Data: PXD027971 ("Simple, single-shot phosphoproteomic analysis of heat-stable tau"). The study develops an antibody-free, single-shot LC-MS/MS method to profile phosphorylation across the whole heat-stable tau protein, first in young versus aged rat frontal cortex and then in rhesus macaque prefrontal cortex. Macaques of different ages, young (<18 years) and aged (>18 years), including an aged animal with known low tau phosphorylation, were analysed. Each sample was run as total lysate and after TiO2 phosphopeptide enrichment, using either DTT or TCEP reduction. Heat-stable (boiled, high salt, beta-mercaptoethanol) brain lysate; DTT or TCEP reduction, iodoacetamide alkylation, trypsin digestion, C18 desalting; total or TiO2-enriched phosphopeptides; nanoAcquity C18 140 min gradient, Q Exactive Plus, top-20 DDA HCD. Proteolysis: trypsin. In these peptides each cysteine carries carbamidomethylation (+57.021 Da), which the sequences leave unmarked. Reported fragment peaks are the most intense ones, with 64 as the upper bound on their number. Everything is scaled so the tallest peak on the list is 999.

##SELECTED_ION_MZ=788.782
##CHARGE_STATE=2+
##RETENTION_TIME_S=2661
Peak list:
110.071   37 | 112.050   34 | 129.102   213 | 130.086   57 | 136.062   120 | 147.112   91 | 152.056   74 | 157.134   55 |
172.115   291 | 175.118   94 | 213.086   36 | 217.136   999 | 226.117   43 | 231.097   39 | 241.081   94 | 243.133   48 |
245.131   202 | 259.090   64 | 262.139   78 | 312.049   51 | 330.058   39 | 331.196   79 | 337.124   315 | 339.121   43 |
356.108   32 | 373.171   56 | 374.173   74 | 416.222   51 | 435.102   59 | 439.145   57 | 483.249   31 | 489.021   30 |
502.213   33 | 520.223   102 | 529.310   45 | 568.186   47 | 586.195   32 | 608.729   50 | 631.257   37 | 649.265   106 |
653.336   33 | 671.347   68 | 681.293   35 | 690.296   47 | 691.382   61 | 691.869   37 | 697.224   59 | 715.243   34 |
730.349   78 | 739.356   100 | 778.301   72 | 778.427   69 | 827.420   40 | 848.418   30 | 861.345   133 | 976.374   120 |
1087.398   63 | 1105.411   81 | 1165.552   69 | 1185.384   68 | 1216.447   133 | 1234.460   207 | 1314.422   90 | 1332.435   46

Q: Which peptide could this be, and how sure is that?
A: MIEEDT[+79.9663]EEEEDK, 99%

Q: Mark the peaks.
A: 217.136 -> a2, 129.102 -> y1-H2O, 1234.460 -> y10-H3PO4, 245.131 -> b2, 861.345 -> y7-H3PO4, 976.374 -> y8-H3PO4, 649.265 -> y5, 520.223 -> y4, 241.081 -> int. EE-H2O, 147.112 -> y1, 1314.422 -> y10-H2O, 1105.411 -> y9-H3PO4, 262.139 -> y2, 374.173 -> b3, 778.301 -> y6, 1185.384 -> y9-H2O, 259.090 -> int. EE, 130.086 -> y1-NH3, 373.171 -> y3-H2O, 243.133 -> int. IE, 1332.435 -> y10, 231.097 -> int. EE-CO, 631.257 -> y5-H2O, 502.213 -> y4-H2O